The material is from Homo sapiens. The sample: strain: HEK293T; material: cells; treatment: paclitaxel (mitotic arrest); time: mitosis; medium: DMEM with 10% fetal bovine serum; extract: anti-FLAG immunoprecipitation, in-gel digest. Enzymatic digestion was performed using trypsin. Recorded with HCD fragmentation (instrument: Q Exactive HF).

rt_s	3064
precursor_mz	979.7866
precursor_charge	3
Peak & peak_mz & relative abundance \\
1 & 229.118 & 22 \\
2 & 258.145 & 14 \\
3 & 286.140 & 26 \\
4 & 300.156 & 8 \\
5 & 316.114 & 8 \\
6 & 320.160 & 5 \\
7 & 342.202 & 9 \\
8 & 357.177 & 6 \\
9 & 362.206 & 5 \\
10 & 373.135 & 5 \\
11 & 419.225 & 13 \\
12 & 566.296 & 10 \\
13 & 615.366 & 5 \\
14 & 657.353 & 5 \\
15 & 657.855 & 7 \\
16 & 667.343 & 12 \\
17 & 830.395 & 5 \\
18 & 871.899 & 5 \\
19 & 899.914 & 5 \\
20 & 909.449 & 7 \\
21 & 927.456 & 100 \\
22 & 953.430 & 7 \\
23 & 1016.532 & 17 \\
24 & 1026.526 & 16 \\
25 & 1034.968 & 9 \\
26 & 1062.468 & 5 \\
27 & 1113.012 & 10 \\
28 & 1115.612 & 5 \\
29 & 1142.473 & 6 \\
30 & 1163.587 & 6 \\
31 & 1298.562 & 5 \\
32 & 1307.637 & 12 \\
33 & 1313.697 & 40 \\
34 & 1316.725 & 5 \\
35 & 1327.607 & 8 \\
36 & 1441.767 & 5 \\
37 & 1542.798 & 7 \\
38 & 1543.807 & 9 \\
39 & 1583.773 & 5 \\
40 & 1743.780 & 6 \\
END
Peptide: none found